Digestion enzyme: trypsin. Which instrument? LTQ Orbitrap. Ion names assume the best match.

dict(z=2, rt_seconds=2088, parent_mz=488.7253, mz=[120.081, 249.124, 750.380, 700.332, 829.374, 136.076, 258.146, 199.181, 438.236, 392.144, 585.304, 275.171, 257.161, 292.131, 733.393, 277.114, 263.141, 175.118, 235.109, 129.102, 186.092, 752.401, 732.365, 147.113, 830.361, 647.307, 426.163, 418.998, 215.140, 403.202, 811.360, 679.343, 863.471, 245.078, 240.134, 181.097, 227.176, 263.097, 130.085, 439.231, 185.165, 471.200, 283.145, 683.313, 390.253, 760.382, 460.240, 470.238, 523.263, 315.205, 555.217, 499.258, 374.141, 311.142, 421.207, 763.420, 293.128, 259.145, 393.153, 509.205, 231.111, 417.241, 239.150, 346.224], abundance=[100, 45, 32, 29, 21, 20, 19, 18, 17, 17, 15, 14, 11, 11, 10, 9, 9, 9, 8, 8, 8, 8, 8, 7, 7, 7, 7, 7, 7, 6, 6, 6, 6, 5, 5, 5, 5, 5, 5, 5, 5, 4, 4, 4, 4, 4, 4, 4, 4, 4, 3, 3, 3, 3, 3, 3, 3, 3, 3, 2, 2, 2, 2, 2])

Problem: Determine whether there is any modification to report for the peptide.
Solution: Nope.

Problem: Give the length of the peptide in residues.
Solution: Number of residues: 7.

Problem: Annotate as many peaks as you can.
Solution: y(1) +K 147.113; y(2) +Q 275.171; y(3) +Y 438.236; y(4) +F 585.304; y(5) +D 700.332; y(6) +E 829.374; b(3) +FED 392.144; y(1)-H2O 129.102; y(1)-NH3 130.085; y(2)-H2O 257.161; y(2)-NH3 258.146; y(3)-NH3 421.207; y(5)-NH3 683.313; y(6)-H2O 811.360; a(2) 249.124; internal-ED 245.078; internal-FY-CO 283.145; internal-YQ 292.131; internal-FY 311.142; internal-DFY 426.163; immonium F 120.081; immonium Y 136.076

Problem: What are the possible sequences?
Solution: FEDFYQK (very strong, 99%)

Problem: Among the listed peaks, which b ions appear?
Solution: b3.

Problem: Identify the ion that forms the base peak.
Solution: m/z 120.081 is identified as immonium F, representing the immonium ion of phenylalanine.

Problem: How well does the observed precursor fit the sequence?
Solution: The m/z calculates to 488.7242, so the error is +2.3 ppm.

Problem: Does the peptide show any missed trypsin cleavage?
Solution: Zero.